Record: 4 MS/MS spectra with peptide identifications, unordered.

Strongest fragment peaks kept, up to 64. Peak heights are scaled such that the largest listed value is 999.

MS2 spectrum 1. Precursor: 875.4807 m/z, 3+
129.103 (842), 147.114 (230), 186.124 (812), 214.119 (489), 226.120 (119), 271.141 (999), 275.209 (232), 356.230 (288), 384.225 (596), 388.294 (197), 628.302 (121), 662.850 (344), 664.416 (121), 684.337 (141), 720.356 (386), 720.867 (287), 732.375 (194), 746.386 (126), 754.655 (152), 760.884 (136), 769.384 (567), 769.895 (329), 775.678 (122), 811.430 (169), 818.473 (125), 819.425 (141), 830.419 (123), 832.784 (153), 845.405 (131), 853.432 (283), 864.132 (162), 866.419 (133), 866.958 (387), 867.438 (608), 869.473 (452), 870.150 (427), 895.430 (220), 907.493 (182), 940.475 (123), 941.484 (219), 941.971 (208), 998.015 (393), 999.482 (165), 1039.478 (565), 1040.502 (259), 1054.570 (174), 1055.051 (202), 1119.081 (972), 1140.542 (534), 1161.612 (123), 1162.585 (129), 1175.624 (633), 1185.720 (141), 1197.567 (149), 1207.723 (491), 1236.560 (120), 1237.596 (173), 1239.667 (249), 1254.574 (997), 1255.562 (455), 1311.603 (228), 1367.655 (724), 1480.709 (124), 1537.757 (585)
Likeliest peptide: IVSRPEELREDDVGTGAGLLEIKK (confidence 0.90)
Modified residues: none | Error: +0.8 ppm | Bonds covered: 10 of 23 | Precursor neutral mass: 2623.420 Da | Order not fixed by the main ion series: I1-E7, L8-D11, G14-G18
Fragment assignments: 129.103 y1-18, 147.114 y1, 275.209 y2, 388.294 y3, 662.850 b11(2+), 720.356 b12(2+), 760.884 b13-18(2+), 769.895 b13(2+), 811.430 b7, 869.473 precursor-18(3+), 941.484 b18(2+), 998.015 b19(2+), 1054.570 b20(2+), 1119.081 b21(2+), 1175.624 b22(2+), 1185.720 y12, 1239.667 b23(2+)

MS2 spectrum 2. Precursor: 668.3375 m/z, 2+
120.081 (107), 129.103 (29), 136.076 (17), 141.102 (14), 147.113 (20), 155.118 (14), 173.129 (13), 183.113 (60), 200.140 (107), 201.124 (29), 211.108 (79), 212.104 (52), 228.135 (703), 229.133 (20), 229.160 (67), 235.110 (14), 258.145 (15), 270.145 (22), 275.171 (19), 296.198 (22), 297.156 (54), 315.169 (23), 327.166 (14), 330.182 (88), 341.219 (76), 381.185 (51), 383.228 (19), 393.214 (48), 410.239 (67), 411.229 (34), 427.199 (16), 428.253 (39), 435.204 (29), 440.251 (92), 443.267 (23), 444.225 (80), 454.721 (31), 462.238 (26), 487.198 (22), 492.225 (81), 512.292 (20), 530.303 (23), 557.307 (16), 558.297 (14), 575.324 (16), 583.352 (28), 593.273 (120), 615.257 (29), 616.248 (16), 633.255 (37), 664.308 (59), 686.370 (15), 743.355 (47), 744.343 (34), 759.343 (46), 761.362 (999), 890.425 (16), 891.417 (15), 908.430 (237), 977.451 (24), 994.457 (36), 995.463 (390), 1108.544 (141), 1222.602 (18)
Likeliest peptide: LNISFPATGC[+57.0215]QK (confidence 0.99)
Modified residues: carbamidomethylation on C10 | Error: -3.6 ppm | Bonds covered: 11 of 11 | Precursor neutral mass: 1334.660 Da | Order not fixed by the main ion series: none
Fragment assignments: 120.081 imm. F, 129.103 y1-18, 147.113 y1, 173.129 internal-IS-28, 183.113 internal-IS-18, 200.140 a2, 201.124 internal-IS, 211.108 b2-17, 228.135 b2, 235.110 internal-SF, 258.145 y2-17, 270.145 internal-PAT, 275.171 y2, 297.156 internal-NIS-18, 315.169 internal-NIS, 327.166 internal-PATG, 341.219 b3, 381.185 y7(2+), 410.239 b4-18, 411.229 b4-17, 428.253 b4, 435.204 y3, 454.721 y8(2+), 462.238 internal-NISF, 487.198 internal-PATGC[+57.0215], 492.225 y4, 557.307 b5-18, 558.297 b5-17, 575.324 b5, 593.273 y5, 615.257 internal-PATGC[+57.0215]Q, 664.308 y6, 743.355 y7-18, 744.343 y7-17, 761.362 y7, 890.425 y8-18, 908.430 y8, 977.451 y9-18, 995.463 y9, 1108.544 y10, 1222.602 y11

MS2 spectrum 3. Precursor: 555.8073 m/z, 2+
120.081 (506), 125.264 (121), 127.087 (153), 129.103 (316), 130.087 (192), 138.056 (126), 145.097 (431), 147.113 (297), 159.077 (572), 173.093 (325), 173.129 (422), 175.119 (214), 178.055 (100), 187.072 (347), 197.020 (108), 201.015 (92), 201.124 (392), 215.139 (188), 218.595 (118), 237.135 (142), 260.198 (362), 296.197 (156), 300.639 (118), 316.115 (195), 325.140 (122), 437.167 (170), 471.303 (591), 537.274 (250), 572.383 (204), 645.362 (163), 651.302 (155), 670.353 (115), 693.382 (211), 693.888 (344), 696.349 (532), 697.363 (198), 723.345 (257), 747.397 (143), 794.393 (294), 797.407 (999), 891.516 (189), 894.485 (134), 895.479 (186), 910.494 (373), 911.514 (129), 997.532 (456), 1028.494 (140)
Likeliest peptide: LSITGTYDLK (confidence 0.95)
Modified residues: none | Error: +2.9 ppm | Bonds covered: 6 of 9 | Precursor neutral mass: 1109.600 Da | Order not fixed by the main ion series: G5-D8
Fragment assignments: 129.103 y1-18, 130.087 y1-17, 147.113 y1, 173.129 a2, 201.124 b2, 260.198 y2, 296.197 b3-18, 437.167 internal-GTYD, 696.349 y6, 797.407 y7, 910.494 y8, 997.532 y9

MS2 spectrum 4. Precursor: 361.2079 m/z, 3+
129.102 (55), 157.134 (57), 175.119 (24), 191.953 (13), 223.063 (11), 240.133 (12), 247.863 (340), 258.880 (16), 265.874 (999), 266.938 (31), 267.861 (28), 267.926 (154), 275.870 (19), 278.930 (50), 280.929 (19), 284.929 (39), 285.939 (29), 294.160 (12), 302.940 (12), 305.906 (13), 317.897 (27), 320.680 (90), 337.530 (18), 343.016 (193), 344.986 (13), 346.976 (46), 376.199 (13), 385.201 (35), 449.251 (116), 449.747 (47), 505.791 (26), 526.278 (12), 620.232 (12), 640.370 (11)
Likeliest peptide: ALKEPPRDR (confidence 0.90)
Modified residues: none | Error: -2.0 ppm | Bonds covered: 5 of 8 | Precursor neutral mass: 1080.602 Da | Order not fixed by the main ion series: P5-D8
Fragment assignments: 157.134 a2, 175.119 y1, 320.680 y5(2+), 337.530 y8(3+), 376.199 y6-18(2+), 385.201 y6(2+), 449.251 y7(2+), 505.791 y8(2+), 526.278 y4-17

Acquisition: Derived from Homo sapiens. Recorded for this sample: strain: HEK293A; material: cell lysate immunoprecipitate; extract: S-protein agarose pull-down, SDS-PAGE gel slices, trypsin digest. Digestion was done with trypsin. How were the spectra acquired? On LTQ Orbitrap Elite, using HCD.